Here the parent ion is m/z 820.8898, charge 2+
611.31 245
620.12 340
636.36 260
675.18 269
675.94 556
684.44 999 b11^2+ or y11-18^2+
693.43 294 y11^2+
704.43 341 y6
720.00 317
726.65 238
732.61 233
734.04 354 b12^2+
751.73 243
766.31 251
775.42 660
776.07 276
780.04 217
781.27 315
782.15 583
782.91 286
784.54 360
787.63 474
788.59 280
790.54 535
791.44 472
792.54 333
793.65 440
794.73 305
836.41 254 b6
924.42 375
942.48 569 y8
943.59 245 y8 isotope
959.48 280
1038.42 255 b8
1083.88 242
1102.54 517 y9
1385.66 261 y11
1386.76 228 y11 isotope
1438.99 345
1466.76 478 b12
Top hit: [+27.9949]-RAPWC[+57.0215]HTTNSQVR
Confidence in the match: 75%
Observed mass: 1639.765 Da

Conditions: Origin (species): Homo sapiens. Plasma immunodepleted of 14 abundant proteins (MARS-14), acetone precipitated, S-Trap trypsin digestion; nanoLC (125 min gradient, C18) on Orbitrap Elite, label-free quantification with MaxQuant. Recorded for this sample: material: blood plasma, immunodepleted of 14 abundant proteins. The proteins were cleaved with trypsin. Acquired on LTQ Orbitrap Elite with CID. Fragments were measured at unit resolution, so match them within 0.5 m/z.